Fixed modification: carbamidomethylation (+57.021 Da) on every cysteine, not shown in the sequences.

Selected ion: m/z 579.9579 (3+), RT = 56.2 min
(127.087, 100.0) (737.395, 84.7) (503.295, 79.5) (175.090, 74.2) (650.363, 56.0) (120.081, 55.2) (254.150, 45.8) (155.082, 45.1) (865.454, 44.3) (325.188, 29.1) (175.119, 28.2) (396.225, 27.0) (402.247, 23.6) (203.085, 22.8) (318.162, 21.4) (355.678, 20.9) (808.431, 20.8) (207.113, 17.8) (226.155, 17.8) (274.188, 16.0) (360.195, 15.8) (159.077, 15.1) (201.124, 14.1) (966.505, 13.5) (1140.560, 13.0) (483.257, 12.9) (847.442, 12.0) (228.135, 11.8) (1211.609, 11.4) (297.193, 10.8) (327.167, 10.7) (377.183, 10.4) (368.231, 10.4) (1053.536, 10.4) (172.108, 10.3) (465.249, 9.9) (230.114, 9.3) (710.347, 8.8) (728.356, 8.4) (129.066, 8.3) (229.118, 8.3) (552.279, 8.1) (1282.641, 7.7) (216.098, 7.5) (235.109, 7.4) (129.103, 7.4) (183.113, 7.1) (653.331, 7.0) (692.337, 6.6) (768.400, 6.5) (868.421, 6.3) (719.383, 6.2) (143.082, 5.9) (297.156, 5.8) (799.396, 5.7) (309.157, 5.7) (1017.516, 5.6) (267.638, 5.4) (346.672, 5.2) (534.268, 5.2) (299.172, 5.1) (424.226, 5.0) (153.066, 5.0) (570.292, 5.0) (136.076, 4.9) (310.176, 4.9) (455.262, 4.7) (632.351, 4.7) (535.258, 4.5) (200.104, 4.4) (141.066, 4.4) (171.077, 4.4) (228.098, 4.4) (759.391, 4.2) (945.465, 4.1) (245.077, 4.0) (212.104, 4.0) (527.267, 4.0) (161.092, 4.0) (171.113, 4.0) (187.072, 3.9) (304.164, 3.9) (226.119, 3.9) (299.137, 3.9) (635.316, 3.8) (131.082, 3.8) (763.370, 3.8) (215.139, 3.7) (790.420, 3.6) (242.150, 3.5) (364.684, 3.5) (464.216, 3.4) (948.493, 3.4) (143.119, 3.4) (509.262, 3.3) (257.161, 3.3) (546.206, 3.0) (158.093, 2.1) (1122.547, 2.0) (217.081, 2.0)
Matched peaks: 120.08: immonium F, 127.09: int(PG-CO), 129.07: int(GA), 131.08: int(AS-CO), 141.07: int(AS-H2O), 143.08: int(AA), 143.12: int(VA-CO), 155.08: int(PG), 158.09: y1-NH3, 159.08: int(AS), 171.11: int(VA), 175.09: a2, 175.12: y1, 203.09: b2, 207.11: int(SF-CO), 212.10: int(TQ-H2O), 216.10: int(GAS), 228.14: int(QV), 230.11: int(TQ), 235.11: int(SF), 242.15: int(VAA), 254.15: int(PGV), 257.16: y2-NH3, 274.19: y2, 299.17: int(GVAA), 325.19: int(PGVA), 360.20: y6-H2O++, 377.18: int(FTQ), 396.23: int(PGVAA), 402.25: y3, 424.23: y8-H2O++, 464.22: int(SFTQ), 483.26: int(PGVAAS), 503.30: y4, 527.27: b6, 632.35: y5-H2O, 650.36: y5, 719.38: y6-H2O, 737.40: y6, 759.39: y16-H2O++, 768.40: y16++, 790.42: y7-H2O, 808.43: y7, 847.44: y8-H2O, 865.45: y8, 948.49: y9-H2O, 966.51: y9, 1053.54: y10, 1122.55: y11-H2O, 1140.56: y11, 1211.61: y12, 1282.64: y13
Top candidate: AMPGVAASSTGASFTQVR, probability 0.99
Formula: C73H120N22O25S
Share of listed intensity explained: 76%
Bonds covered: 14 of 17
Source protein: TonB-dependent receptor (Pden_1368, A1B1S5)
Residues whose order the peaks leave open: A1-M2, P3-V5

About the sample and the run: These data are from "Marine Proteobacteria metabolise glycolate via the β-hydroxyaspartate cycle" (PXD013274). The analysed material came from Paracoccus denitrificans PD1222. Peptides were produced with trypsin as the protease. Mass spectrometer: Q Exactive.